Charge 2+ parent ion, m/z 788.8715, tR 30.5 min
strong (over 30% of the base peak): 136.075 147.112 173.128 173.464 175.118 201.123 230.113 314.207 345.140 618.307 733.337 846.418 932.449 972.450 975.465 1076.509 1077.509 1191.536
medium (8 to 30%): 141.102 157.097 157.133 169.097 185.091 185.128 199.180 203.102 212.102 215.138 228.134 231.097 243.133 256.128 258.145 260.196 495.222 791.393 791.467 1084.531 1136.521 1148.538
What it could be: {"GVTQDTELDENDLK": 0.99}
Mods: none
Formula: C64H105N17O29
Neutral mass: 1575.728 Da
Explained peaks: 147.112 y1, 260.196 y2, 618.307 y5, 733.337 y6, 846.418 y7, 975.465 y8, 1076.509 y9, 1191.536 y10, 157.097 b2, 258.145 b3, 345.140 TQD internal

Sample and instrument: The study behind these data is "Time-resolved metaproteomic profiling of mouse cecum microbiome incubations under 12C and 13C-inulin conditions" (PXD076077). Digestion was done with trypsin. Precursors were fragmented using HCD; instrument: Orbitrap Fusion.